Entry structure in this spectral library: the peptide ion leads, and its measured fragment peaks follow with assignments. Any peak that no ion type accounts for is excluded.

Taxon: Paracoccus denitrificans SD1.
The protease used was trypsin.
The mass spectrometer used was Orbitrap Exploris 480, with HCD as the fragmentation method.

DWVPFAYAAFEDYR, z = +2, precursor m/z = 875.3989
1349.617 [1.00] y11
302.113 [0.83] b2
274.119 [0.39] a2
338.182 [0.31] y2
1105.495 [0.27] y9
1034.458 [0.24] y8
871.392 [0.22] y7
316.165 [0.20] internal PFA
245.128 [0.19] internal PF
217.134 [0.19] internal PF-CO
675.310 [0.17] y11²⁺
800.355 [0.14] y6
1252.563 [0.12] y10
284.100 [0.12] b2-H2O
729.321 [0.11] y5
175.119 [0.08] y1
401.180 [0.06] b3
453.208 [0.05] y3
479.229 [0.05] internal PFAY
550.265 [0.04] internal PFAYA
136.076 [0.03] immonium Y
159.092 [0.03] immonium W
582.256 [0.02] y4
1448.697 [0.02] y12
621.301 [0.02] internal PFAYAA
169.134 [0.01] internal VP-CO
197.128 [0.01] internal VP
1331.617 [0.01] y11-H2O
Certainty: secure, 99%

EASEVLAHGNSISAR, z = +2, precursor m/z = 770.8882
841.427 [1.00] y8
912.463 [0.89] y9
1025.548 [0.74] y10
704.367 [0.67] y7
175.119 [0.28] y1
417.162 [0.26] b4
516.230 [0.23] b5
399.150 [0.22] b4-H2O
421.216 [0.22] y8²⁺
562.812 [0.20] y11²⁺
513.277 [0.19] y10²⁺
498.219 [0.18] b5-H2O
627.327 [0.18] y12²⁺
1124.618 [0.17] y11
670.848 [0.17] y13²⁺
316.149 [0.15] internal SEV
456.736 [0.14] y9²⁺
217.082 [0.14] internal SE
488.235 [0.12] a5
288.119 [0.12] b3
629.315 [0.12] b6
110.072 [0.11] immonium H
611.300 [0.11] b6-H2O
270.109 [0.11] b3-H2O
837.406 [0.10] b8
201.087 [0.09] b2
199.072 [0.09] internal SE-H2O
647.348 [0.09] y6
1190.578 [0.08] b12-H2O
700.357 [0.08] b7
333.187 [0.07] y3
387.186 [0.07] internal ASEV
596.289 [0.07] b12-NH3²⁺
Certainty: secure, 99%

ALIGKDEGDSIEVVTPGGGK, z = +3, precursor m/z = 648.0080
415.230 [1.00] y5
516.277 [0.48] y6
843.456 [0.47] y9
615.346 [0.46] y7
714.414 [0.39] y8
986.477 [0.35] b10
157.133 [0.24] a2
968.468 [0.23] b10-H2O
185.129 [0.21] b2
1228.604 [0.14] b12
201.123 [0.12] internal SI
899.449 [0.11] b9
1099.562 [0.09] b11
318.178 [0.07] y4
498.268 [0.07] y6-H2O
825.442 [0.07] y9-H2O
493.742 [0.06] b10²⁺
173.129 [0.05] internal SI-CO
261.156 [0.05] y3
171.149 [0.05] internal VV-CO
614.808 [0.05] b12²⁺
229.118 [0.05] internal EV
243.132 [0.05] internal IE
484.737 [0.05] b10-H2O²⁺
215.139 [0.04] internal IE-CO
1081.548 [0.04] b11-H2O
881.432 [0.04] b9-H2O
541.278 [0.04] b11-H2O²⁺
269.124 [0.04] internal PGGG
298.212 [0.03] b3
870.444 [0.03] y18-H2O²⁺
598.351 [0.03] b6
597.335 [0.03] y7-H2O
147.113 [0.03] y1
199.144 [0.03] internal VV
204.135 [0.03] y2
186.124 [0.03] y2-H2O
171.113 [0.02] internal IG
1210.597 [0.02] b12-H2O
727.397 [0.02] b7
183.113 [0.02] internal SI-H2O
Certainty: secure, 99%

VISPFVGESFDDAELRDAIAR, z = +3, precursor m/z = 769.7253
832.897 [1.00] y15²⁺
1048.009 [0.56] y19²⁺
882.431 [0.56] y16²⁺
1004.491 [0.49] y18²⁺
185.165 [0.42] a2
955.965 [0.29] y17²⁺
739.864 [0.28] y13²⁺
213.160 [0.28] b2
245.128 [0.23] internal PF
669.997 [0.22] y18³⁺
217.134 [0.21] internal PF-CO
332.161 [0.19] internal SPF
507.788 [0.18] y9²⁺
565.301 [0.14] y10²⁺
430.277 [0.13] y4
804.386 [0.13] y14²⁺
175.119 [0.12] y1
185.092 [0.10] internal SP
344.197 [0.09] internal PFV
300.192 [0.09] b3
699.340 [0.09] y19³⁺ M+1
201.123 [0.06] internal IS
699.008 [0.06] y19³⁺
696.348 [0.05] y12²⁺
314.149 [0.05] internal SPF-H2O
1014.571 [0.05] y9
431.230 [0.05] internal SPFV
407.747 [0.04] y7²⁺
1129.599 [0.03] y10
995.981 [0.03] y18-NH3²⁺
Certainty: secure, 99%

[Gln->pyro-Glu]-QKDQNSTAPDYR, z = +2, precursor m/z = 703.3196
338.182 [1.00] y2
550.261 [0.53] y4
809.380 [0.34] y7
923.422 [0.28] y8
722.347 [0.24] y6
240.134 [0.21] b2
621.301 [0.19] y5
355.162 [0.18] b3
1068.460 [0.15] b10
694.806 [0.15] precursor-NH3²⁺
483.222 [0.09] b4
580.237 [0.08] b5-NH3
1051.473 [0.07] y9
337.149 [0.05] b3-H2O
Certainty: secure, 99%

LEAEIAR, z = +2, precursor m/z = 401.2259
86.097 [1.00] immonium L/I
559.320 [0.42] y5
215.139 [0.29] a2
243.134 [0.15] b2
688.365 [0.14] y6
175.119 [0.11] y1
488.282 [0.08] y4
359.240 [0.07] y3
102.055 [0.07] immonium E
157.134 [0.04] internal IA-CO
246.156 [0.04] y2
670.351 [0.03] y6-H2O
185.129 [0.03] internal IA
201.087 [0.03] internal EA
229.130 [0.03] y2-NH3
314.171 [0.02] b3
84.045 [0.02] immonium E-H2O
112.088 [0.01] immonium R-NH3
342.215 [0.01] y3-NH3
158.092 [0.01] y1-NH3
Certainty: secure, 98%